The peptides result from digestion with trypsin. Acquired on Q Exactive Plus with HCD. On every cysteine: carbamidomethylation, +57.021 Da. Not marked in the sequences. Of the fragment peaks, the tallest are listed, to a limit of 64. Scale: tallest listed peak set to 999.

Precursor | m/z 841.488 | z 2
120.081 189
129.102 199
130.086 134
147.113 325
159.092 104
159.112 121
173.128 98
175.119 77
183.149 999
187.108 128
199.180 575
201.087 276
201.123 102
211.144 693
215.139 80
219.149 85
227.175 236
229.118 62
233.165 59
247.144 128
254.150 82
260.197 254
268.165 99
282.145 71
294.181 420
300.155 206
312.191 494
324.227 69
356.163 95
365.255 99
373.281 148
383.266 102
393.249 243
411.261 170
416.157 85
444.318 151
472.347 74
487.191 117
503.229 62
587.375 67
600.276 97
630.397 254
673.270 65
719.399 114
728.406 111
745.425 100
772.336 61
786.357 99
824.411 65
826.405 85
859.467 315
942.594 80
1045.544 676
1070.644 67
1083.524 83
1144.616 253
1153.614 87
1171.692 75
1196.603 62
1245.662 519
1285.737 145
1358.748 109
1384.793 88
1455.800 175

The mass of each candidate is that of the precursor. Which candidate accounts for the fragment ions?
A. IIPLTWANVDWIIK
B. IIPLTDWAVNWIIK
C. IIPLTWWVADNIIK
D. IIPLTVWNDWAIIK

D = IIPLTVWNDWAIIK.

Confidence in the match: firm, 99%
Identified fragments: 147.113 y1+ +K | 260.197 y2+ +I | 373.281 y3+ +I | 444.318 y4+ +A | 630.397 y5+ +W | 745.425 y6+ +D | 859.467 y7+ +N | 1045.544 y8+ +W | 1144.616 y9+ +V | 1245.662 y10+ +T | 1358.748 y11+ +L | 1455.800 y12+ +P | 728.406 y12++ | 227.175 b2+ +II | 324.227 b3+ +P | 129.102 y1-H2O+ | 130.086 y1-NH3+ | 719.399 y12-H2O++ | 199.180 a2+ | 294.181 PLT-H2O internal | 312.191 PLT internal | 411.261 PLTV internal | 416.157 WND internal | 487.191 NDWA internal | 159.092 imm. W